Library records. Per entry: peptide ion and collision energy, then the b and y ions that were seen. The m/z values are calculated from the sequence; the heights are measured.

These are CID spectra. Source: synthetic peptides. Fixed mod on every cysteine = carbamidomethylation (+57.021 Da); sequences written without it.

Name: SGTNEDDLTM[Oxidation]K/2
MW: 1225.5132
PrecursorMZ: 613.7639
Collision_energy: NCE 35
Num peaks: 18
246.108 3 b3
294.148 6 y2
360.151 2 b4
395.196 18 y3
489.194 7 b5
491.213 4 y8^2
508.280 8 y4
541.737 20 y9^2
570.248 4 y10^2
604.221 100 b6
623.307 8 y5
719.248 3 b7
738.334 32 y6
832.332 6 b8
867.376 16 y7
933.380 2 b9
981.419 12 y8
1080.415 3 b10

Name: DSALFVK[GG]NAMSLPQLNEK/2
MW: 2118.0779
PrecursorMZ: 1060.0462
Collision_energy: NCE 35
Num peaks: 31
387.187 2 b4
390.198 6 y3
503.282 7 y4
534.256 4 b5
631.341 2 y5
633.324 6 b6
728.394 100 y6
743.888 2 y12^2
744.879 2 b13^2
793.422 5 y13^2
841.478 18 y7
866.956 8 y14^2
875.462 6 b7
923.498 5 y15^2
928.510 26 y8
959.017 2 y16^2
986.993 1 b17^2
989.505 4 b8
1002.533 12 y17^2
1130.587 11 y10
1191.583 7 b10
1244.630 24 y11
1278.615 5 b11
1391.699 29 b12
1486.768 16 y12
1488.751 3 b13
1585.837 6 y13
1616.810 2 b14
1729.894 4 b15
1732.905 3 y14
1843.937 1 b16

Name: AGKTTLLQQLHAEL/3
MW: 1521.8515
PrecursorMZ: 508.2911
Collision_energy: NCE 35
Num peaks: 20
257.161 2 b3
343.216 6 b7^2
355.695 2 y6^2
407.245 8 b8^2
419.725 5 y7^2
459.256 2 b5
469.241 5 y4
471.274 9 b9^2
476.267 5 y8^2
527.816 3 b10^2
572.340 8 b6
582.325 6 y5
583.332 2 y10^2
596.346 6 b11^2
631.864 4 b12^2
685.424 5 b7
696.386 100 b13^2
697.904 19 y12^2
710.383 9 y6
838.442 5 y7

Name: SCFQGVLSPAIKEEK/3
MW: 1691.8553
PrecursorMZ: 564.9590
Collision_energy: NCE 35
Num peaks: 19
248.070 10 b2
276.155 3 y2
395.138 2 b3
407.737 5 y7^2
451.253 4 y8^2
507.795 4 y9^2
523.197 2 b4
557.329 1 y10^2
585.840 19 y11^2
649.869 10 y12^2
679.287 2 b6
709.361 1 b13^2
723.404 100 y13^2
792.371 1 b7
803.419 2 y14^2
814.467 4 y7
901.499 2 y8
1014.583 2 y9
1170.673 1 y11